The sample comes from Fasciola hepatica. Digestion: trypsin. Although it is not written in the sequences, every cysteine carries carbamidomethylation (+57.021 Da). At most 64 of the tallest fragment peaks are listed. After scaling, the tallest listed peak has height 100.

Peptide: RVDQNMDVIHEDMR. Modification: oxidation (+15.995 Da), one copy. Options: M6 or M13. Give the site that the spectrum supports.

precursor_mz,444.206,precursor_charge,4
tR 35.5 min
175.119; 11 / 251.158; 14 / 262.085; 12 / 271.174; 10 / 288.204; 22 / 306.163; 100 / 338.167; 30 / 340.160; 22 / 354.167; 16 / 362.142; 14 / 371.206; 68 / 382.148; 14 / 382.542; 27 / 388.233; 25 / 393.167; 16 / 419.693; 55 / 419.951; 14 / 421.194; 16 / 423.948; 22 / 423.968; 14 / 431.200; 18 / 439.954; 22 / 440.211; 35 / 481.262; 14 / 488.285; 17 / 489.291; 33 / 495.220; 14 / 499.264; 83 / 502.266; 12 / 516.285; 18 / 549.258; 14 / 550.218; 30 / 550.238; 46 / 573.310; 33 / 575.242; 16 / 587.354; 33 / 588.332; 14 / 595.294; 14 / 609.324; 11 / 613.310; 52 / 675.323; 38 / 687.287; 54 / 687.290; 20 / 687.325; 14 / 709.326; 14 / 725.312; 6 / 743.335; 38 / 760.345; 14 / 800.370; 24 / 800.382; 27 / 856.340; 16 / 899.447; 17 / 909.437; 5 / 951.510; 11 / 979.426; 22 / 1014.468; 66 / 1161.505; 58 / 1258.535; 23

Fits M6, not M13: y2 at 306.163, y5 at 687.287 and y8 at 1014.468. Assigned site M6: RVDQNM(+15.99)DVIHEDMR.

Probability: 99%
Annotated peaks: y1 (175.119); int(NM(+15.99)) (262.085); y2 (306.163); int(M(+15.99)DV) (362.142); b3 (371.206); y3 (421.194); precursor-17(4+) (439.954); b4-18 (481.262); int(IHED) (495.220); b4 (499.264); y4 (550.238); b5-18 (595.294); b5 (613.310); y5 (687.287); b6 (760.345); y6 (800.370); y7 (899.447); y8 (1014.468); y9 (1161.505); y10-17 (1258.535)